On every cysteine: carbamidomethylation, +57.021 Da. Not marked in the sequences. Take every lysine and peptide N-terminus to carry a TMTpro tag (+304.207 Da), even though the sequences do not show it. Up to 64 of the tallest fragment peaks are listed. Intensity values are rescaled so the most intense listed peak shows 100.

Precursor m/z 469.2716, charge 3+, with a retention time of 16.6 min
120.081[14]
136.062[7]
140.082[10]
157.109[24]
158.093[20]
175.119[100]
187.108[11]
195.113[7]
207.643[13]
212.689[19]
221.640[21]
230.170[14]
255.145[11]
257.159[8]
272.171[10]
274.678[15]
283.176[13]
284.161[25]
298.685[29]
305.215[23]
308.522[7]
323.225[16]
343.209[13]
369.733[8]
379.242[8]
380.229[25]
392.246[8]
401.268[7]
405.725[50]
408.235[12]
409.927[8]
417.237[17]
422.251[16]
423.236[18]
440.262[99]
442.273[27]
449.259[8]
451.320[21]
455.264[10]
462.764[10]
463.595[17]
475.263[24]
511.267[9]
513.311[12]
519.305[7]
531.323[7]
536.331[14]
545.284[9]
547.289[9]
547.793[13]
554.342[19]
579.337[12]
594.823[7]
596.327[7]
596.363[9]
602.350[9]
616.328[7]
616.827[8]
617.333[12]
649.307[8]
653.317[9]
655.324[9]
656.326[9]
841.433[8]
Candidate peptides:
#1 SRFDRPPAR, probability 99%
Mods: only the fixed ones | Formula: C55[13C]7H101N19[15N]2O16 | Calculated monoisotopic mass: 1404.7911 Da | Intensity explained: 50% | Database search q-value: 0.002 | Protein match: Serine/arginine-rich splicing factor 7 (Srsf7, Q8BL97) | Protein's organism: Mus musculus | Measured neutral mass: 1404.793 Da
Identified fragments:
120.081[14] "imm(F)"
136.062[7] "?"
140.082[10] "?"
157.109[24] "y1-18"
158.093[20] "y1-17"
175.119[100] "y1"
187.108[11] "?"
195.113[7] "int PP"
207.643[13] "?"
212.689[19] "?"
221.640[21] "?"
230.170[14] "?"
255.145[11] "?"
257.159[8] "?"
272.171[10] "?"
274.678[15] "b2^2"
283.176[13] "?"
284.161[25] "?"
298.685[29] "y5^2"
305.215[23] "whole tag"
308.522[7] "?"
323.225[16] "?"
343.209[13] "y3"
369.733[8] "?"
379.242[8] "?"
380.229[25] "?"
392.246[8] "b1"
401.268[7] "?"
405.725[50] "b4^2"
408.235[12] "?"
409.927[8] "?"
417.237[17] "?"
422.251[16] "y4-18"
423.236[18] "y4-17"
440.262[99] "y4"
442.273[27] "?"
449.259[8] "?"
451.320[21] "?"
455.264[10] "?"
462.764[10] "?"
463.595[17] "prec-17^3"
475.263[24] "b5-17^2"
511.267[9] "?"
513.311[12] "?"
519.305[7] "?"
531.323[7] "b2-17"
536.331[14] "?"
545.284[9] "?"
547.289[9] "?"
547.793[13] "?"
554.342[19] "?"
579.337[12] "y5-17"
594.823[7] "?"
596.327[7] "?"
596.363[9] "y5"
602.350[9] "?"
616.328[7] "?"
616.827[8] "?"
617.333[12] "?"
649.307[8] "?"
653.317[9] "?"
655.324[9] "?"
656.326[9] "?"
841.433[8] "y7-17"

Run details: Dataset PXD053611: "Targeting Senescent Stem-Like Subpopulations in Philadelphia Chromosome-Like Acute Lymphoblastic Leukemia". The sample is from Mus musculus. Peptides were generated by digestion with trypsin. Fragmentation by HCD; spectra measured on Q Exactive HF.